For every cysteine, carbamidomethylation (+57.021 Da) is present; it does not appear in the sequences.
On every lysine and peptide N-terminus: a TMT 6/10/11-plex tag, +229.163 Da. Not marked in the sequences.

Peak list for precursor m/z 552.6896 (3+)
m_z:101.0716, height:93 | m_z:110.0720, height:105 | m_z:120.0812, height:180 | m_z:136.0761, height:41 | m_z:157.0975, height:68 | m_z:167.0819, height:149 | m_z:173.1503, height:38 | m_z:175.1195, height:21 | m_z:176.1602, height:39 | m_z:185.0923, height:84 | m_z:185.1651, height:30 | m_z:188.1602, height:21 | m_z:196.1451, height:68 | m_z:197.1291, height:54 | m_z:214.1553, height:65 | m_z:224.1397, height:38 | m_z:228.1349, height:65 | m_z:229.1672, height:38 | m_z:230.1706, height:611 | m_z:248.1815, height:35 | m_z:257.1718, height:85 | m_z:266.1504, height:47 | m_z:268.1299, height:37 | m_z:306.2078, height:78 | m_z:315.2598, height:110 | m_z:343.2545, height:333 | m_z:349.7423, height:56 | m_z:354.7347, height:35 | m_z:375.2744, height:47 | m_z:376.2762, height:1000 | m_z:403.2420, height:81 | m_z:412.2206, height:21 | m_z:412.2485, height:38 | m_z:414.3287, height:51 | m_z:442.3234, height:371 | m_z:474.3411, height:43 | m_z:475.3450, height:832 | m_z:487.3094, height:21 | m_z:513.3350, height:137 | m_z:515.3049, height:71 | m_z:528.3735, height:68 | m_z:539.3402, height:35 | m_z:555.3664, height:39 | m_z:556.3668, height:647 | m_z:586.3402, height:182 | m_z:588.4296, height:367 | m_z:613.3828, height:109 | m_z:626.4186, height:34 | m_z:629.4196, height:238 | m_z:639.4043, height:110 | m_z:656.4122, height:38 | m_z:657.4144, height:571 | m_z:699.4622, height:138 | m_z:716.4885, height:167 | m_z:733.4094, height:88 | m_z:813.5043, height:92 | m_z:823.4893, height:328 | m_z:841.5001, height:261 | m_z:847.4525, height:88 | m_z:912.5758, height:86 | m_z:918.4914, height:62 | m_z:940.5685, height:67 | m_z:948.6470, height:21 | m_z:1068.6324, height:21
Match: LVNTPSVQLVK
Confidence in the match: confident, 99%
Modifications: only the fixed ones
Elemental formula: C70[13C]8H136N16[15N]2O20
Monoisotopic mass: 1655.0387 Da
Precursor error: +5.0 ppm
Neutral mass: 1655.047 Da
Peaks accounted for:
m_z:101.0716, height:93, ion:Q immonium | m_z:110.0720, height:105, ion:? | m_z:120.0812, height:180, ion:? | m_z:136.0761, height:41, ion:? | m_z:157.0975, height:68, ion:int. PS-CO | m_z:167.0819, height:149, ion:int. PS-H2O | m_z:173.1503, height:38, ion:? | m_z:175.1195, height:21, ion:? | m_z:176.1602, height:39, ion:? | m_z:185.0923, height:84, ion:int. PS | m_z:185.1651, height:30, ion:? | m_z:188.1602, height:21, ion:? | m_z:196.1451, height:68, ion:? | m_z:197.1291, height:54, ion:? | m_z:214.1553, height:65, ion:? | m_z:224.1397, height:38, ion:? | m_z:228.1349, height:65, ion:int. VQ | m_z:229.1672, height:38, ion:? | m_z:230.1706, height:611, ion:intact tag | m_z:248.1815, height:35, ion:? | m_z:257.1718, height:85, ion:? | m_z:266.1504, height:47, ion:? | m_z:268.1299, height:37, ion:? | m_z:306.2078, height:78, ion:? | m_z:315.2598, height:110, ion:a1 | m_z:343.2545, height:333, ion:b1 | m_z:349.7423, height:56, ion:? | m_z:354.7347, height:35, ion:? | m_z:375.2744, height:47, ion:? | m_z:376.2762, height:1000, ion:y1 | m_z:403.2420, height:81, ion:? | m_z:412.2206, height:21, ion:int. VNTP | m_z:412.2485, height:38, ion:? | m_z:414.3287, height:51, ion:a2 | m_z:442.3234, height:371, ion:b2 | m_z:474.3411, height:43, ion:? | m_z:475.3450, height:832, ion:y2 | m_z:487.3094, height:21, ion:? | m_z:513.3350, height:137, ion:? | m_z:515.3049, height:71, ion:? | m_z:528.3735, height:68, ion:a3 | m_z:539.3402, height:35, ion:b3-NH3 | m_z:555.3664, height:39, ion:? | m_z:556.3668, height:647, ion:b3 | m_z:586.3402, height:182, ion:? | m_z:588.4296, height:367, ion:y3 | m_z:613.3828, height:109, ion:? | m_z:626.4186, height:34, ion:? | m_z:629.4196, height:238, ion:a4 | m_z:639.4043, height:110, ion:b4-H2O | m_z:656.4122, height:38, ion:? | m_z:657.4144, height:571, ion:b4 | m_z:699.4622, height:138, ion:y4-NH3 | m_z:716.4885, height:167, ion:y4 | m_z:733.4094, height:88, ion:? | m_z:813.5043, height:92, ion:a6 | m_z:823.4893, height:328, ion:b6-H2O | m_z:841.5001, height:261, ion:b6 | m_z:847.4525, height:88, ion:? | m_z:912.5758, height:86, ion:a7 | m_z:918.4914, height:62, ion:? | m_z:940.5685, height:67, ion:b7 | m_z:948.6470, height:21, ion:? | m_z:1068.6324, height:21, ion:b8

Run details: The sample was taken from Mus musculus. Experimental condition: material: skeletal muscle. Protease used: trypsin. Acquired on Q Exactive HF.